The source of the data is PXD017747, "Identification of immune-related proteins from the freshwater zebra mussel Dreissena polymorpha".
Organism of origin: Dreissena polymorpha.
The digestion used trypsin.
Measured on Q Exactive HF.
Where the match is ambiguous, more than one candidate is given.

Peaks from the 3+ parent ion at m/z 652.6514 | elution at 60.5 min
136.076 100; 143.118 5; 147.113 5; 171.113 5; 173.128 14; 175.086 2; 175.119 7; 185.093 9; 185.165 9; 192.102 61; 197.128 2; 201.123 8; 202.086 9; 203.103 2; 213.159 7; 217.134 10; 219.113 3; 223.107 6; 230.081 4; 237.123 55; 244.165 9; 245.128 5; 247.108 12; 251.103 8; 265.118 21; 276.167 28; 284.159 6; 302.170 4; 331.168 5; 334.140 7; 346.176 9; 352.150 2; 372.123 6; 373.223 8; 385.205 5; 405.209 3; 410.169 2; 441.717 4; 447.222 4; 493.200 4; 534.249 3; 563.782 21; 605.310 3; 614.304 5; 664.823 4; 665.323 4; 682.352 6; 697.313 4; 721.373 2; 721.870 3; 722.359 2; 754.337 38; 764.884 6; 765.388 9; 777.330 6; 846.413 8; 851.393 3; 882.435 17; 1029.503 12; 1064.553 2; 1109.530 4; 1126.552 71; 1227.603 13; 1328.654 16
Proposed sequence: YTYSITTPFKGYEETR
Posterior probability: 99%
Elemental formula: C90H130N20O29
Calculated mass: 1954.9313 Da
Bonds covered: 14 of 15
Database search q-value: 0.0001
Protein: VWFD domain-containing protein (DPMN_105036, A0A9D4H8U5)
Residues: 273-288
Organism: Dreissena polymorpha
Stretches of unproven order: Y1-T2
Fragment assignments:
136.08,immonium Y
1126.55,y9+
237.12,a2+
754.34,y6+
276.17,y2+
265.12,b2+
563.78,y9++
882.44,y7+
1328.65,y11+
173.13,internal SI-CO
1227.60,y10+
247.11,b2-H2O+
1029.50,y8+
217.13,internal PF-CO
765.39,y13++ isotope
185.09,internal TT-H2O
346.18,internal TPF
846.41,y14++
201.12,internal SI
251.10,internal YS
373.22,internal PFK
334.14,internal TYS-H2O
175.12,y1+
764.88,y13++
223.11,internal YS-CO
284.16,internal SIT-H2O
245.13,internal PF
614.30,y10++
441.72,y7++
697.31,y5+
447.22,internal TTPF
302.17,internal SIT
665.32,y11++ isotope
664.82,y11++
1109.53,y9-NH3+
605.31,y10-H2O++
405.21,y3+
534.25,y4+
721.87,y12++ isotope
410.17,b3-H2O+
203.10,internal TT
721.37,y12++
352.15,internal TYS